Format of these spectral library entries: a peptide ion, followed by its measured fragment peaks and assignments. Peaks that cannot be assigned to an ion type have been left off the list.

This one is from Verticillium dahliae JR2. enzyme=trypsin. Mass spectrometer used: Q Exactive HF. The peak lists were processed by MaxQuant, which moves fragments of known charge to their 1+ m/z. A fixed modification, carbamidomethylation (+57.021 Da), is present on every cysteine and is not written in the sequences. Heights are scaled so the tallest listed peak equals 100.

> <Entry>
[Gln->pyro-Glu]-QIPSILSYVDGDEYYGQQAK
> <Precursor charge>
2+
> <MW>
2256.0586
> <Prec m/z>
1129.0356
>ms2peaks
167.082 , 19 [int. PS-H2O]
185.093 , 14 [int. PS]
280.166 , 39 [int. IPS-H2O]
298.178 , 22 [int. IPS]
305.154 , 19 [b3-NH3]
322.177 , 33 [b3]
329.184 , 14 [y3-NH3]
391.198 , 36 [b4-H2O]
409.209 , 12 [b4]
494.297 , 15 [a5]
504.284 , 66 [b5-H2O]
522.291 , 56 [b5]
531.289 , 62 [y5]
635.379 , 19 [b6]
694.355 , 31 [y6]
857.408 , 10 [y7]
986.461 , 14 [y8]
1158.497 , 58 [y10]
1273.528 , 73 [y11]
1372.599 , 40 [y12]
1535.661 , 21 [y13]
1622.672 , 100 [y14]
END
Posterior probability: 0.99